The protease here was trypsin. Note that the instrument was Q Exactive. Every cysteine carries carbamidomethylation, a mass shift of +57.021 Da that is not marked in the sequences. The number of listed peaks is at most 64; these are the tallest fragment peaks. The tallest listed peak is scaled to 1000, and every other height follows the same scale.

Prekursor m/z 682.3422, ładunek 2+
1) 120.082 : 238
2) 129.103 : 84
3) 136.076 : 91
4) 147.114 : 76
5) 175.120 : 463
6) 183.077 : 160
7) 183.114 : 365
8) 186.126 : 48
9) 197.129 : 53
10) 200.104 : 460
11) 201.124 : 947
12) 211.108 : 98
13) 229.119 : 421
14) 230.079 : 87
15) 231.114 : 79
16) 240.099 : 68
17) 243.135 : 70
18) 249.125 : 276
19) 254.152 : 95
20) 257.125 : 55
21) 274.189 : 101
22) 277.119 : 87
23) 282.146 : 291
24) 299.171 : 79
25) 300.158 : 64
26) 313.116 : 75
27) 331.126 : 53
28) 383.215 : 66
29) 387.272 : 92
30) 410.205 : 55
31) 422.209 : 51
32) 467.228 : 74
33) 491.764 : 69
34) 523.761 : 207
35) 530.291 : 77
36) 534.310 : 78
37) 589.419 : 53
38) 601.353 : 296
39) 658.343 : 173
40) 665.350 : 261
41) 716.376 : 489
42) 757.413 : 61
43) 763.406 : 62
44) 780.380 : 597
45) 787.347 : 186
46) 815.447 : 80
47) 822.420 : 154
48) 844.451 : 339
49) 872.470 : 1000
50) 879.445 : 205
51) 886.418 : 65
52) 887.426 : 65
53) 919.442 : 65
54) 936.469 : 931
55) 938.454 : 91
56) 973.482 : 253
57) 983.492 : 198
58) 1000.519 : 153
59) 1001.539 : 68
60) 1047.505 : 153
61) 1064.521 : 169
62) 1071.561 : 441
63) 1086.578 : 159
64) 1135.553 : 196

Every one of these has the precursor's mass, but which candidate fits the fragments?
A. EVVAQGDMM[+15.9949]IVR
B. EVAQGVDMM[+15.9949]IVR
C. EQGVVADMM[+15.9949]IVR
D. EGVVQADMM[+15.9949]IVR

Answer B: EVAQGVDMM[+15.9949]IVR. b and y ions that find a matching peak: 8 for A, 12 for B, 6 for C and 6 for D.

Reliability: 0.95
Lower-ranked matches: EVAQGVDM[+15.9949]MIVR, 0.05
Assigned peaks (best match): 175.120: y1; 200.104: internal-AQ; 201.124: a2; 211.108: b2-H2O; 229.119: b2; 257.125: internal-AQG; 274.189: y2; 282.146: b3-H2O; 299.171: internal-VAQ; 300.158: b3; 387.272: y3; 410.205: b4-H2O; 467.228: b5-H2O; 523.761: y9-H2O^2; 534.310: y4; 601.353: y5-CH4SO; 665.350: y5; 716.376: y6-CH4SO; 780.380: y6; 815.447: y7-CH4SO; 872.470: y8-CH4SO; 879.445: y7; 919.442: y8-NH3; 936.469: y8; 1047.505: y9-NH3; 1064.521: y9; 1071.561: y10-CH4SO; 1135.553: y10